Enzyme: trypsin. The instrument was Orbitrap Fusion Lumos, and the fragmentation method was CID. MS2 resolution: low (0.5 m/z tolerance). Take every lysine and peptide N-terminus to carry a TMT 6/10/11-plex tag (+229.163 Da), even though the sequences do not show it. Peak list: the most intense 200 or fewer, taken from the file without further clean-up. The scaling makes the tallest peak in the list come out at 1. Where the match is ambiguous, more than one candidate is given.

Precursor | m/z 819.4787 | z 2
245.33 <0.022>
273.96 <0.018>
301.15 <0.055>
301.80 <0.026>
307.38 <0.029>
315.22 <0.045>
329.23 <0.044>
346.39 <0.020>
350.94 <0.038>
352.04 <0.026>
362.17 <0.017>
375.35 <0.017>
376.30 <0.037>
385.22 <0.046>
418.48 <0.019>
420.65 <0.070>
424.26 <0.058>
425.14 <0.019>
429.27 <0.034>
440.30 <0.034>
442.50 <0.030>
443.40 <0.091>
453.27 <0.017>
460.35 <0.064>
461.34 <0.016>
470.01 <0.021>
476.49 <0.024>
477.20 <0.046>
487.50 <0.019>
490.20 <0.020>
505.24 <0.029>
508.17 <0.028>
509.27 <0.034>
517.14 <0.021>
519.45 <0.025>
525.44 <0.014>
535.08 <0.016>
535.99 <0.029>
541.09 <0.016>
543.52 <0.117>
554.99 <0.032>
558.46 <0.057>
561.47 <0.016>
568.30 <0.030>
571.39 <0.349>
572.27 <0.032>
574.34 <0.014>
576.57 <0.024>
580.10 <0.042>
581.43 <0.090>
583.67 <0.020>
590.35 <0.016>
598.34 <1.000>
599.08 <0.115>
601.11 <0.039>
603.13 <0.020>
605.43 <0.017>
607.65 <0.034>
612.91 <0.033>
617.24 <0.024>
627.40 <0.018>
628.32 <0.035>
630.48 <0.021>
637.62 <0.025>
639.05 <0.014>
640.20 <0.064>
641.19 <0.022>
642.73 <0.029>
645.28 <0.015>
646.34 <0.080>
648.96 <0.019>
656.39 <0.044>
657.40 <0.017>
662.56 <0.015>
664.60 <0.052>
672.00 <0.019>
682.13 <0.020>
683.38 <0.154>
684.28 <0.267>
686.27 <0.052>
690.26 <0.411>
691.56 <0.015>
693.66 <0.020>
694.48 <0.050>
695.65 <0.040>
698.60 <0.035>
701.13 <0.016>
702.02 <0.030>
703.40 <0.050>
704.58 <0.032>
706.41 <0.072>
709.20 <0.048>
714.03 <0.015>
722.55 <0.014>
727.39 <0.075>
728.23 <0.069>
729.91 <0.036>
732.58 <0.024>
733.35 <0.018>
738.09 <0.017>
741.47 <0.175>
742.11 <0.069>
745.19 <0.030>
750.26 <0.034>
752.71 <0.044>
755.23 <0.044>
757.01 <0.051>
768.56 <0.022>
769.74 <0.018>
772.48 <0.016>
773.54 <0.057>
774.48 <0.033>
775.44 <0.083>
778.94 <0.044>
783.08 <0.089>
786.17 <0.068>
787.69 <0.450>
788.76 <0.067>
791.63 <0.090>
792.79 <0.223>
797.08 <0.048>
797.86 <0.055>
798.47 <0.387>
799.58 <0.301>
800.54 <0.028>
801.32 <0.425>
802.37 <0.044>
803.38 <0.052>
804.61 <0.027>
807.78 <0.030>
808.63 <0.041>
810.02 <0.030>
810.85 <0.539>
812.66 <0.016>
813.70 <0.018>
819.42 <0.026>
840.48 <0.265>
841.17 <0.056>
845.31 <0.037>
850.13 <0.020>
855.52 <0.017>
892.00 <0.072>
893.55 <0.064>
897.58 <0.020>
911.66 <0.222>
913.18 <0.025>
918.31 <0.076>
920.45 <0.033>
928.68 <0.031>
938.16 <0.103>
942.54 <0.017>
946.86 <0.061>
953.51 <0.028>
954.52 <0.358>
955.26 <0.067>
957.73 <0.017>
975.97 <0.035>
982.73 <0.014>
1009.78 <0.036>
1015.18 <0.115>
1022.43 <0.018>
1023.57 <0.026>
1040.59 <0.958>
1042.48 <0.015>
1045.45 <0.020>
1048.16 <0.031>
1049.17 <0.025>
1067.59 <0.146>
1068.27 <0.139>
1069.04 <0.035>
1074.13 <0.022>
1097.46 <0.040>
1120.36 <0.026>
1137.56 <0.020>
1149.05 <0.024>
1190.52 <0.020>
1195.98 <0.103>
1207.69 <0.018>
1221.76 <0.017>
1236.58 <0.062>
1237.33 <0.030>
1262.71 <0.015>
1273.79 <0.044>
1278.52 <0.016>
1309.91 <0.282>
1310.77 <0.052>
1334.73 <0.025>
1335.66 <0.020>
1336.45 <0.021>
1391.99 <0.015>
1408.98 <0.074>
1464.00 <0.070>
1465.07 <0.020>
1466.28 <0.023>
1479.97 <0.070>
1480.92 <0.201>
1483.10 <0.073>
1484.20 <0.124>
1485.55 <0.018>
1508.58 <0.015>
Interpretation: VNQLGVAEPVVQR, probability 99%
Monoisotopic mass: 1636.9463 Da
Matched intensity: 41%
Bonds covered: 9 of 12
Observed mass: 1636.943 Da
Identified fragments: [(598.34, "y5"), (1040.59, "b8"), (810.85, "p-H2O^2+"), (798.47, "y7"), (954.52, "y9"), (571.39, "b3"), (1309.91, "y12"), (684.28, "b4"), (840.48, "b6"), (911.66, "b7"), (741.47, "b5"), (1067.59, "y10"), (443.40, "b2"), (581.43, "y5-NH3"), (646.34, "y12-H2O^2+"), (727.39, "y6"), (893.55, "b7-H2O"), (301.15, "a1"), (1310.77, "y12 isotope"), (385.22, "y3-NH3"), (656.39, "a4"), (329.23, "b1"), (572.27, "b3 isotope"), (1023.57, "b8-NH3"), (1137.56, "b9")]